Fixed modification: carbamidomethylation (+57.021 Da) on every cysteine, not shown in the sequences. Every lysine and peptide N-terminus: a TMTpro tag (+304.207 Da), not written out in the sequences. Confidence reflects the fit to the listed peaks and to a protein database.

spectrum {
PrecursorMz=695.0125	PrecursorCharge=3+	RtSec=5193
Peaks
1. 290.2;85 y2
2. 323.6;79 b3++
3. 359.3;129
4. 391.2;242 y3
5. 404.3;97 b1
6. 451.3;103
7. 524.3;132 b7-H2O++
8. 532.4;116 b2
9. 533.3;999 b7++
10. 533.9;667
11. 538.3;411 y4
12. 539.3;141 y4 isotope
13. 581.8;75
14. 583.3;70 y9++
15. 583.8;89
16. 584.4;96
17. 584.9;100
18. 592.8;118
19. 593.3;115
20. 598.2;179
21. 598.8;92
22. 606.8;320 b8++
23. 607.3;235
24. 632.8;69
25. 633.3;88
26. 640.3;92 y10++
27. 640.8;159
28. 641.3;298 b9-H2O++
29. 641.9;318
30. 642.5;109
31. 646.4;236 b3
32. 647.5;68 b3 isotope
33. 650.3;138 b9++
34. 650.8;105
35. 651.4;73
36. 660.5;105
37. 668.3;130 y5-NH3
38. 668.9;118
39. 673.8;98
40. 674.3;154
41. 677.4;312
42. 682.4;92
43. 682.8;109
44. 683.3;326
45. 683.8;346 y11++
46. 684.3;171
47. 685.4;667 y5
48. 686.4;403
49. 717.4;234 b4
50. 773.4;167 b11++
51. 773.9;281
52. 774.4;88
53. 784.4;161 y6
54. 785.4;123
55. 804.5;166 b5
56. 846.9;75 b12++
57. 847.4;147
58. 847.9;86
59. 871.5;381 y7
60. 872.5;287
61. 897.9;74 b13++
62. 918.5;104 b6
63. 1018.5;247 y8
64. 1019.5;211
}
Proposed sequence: VQNASNM[Oxidation]FSVFFTDR, 99%
Formula: C86[13C]7H140N22[15N]2O28S
Calculated monoisotopic mass: 2082.0165 Da
Precursor error: -0.4 ppm
Matched intensity: 51%
Cleavages seen: 13 of 14
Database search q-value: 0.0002
Species: Streptomyces formicae
Stretches of unproven order: D14-R15

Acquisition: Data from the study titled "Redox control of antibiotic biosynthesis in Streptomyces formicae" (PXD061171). Source species: Streptomyces formicae. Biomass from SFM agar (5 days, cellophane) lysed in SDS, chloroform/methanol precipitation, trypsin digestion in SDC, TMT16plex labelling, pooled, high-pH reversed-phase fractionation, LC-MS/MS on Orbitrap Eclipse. Experimental condition: material: whole-cell biomass; medium: SFM agar; time: 5 days growth. Digestion was done with trypsin. These are CID spectra acquired on Orbitrap Eclipse. Fragment tolerance: 0.5 m/z.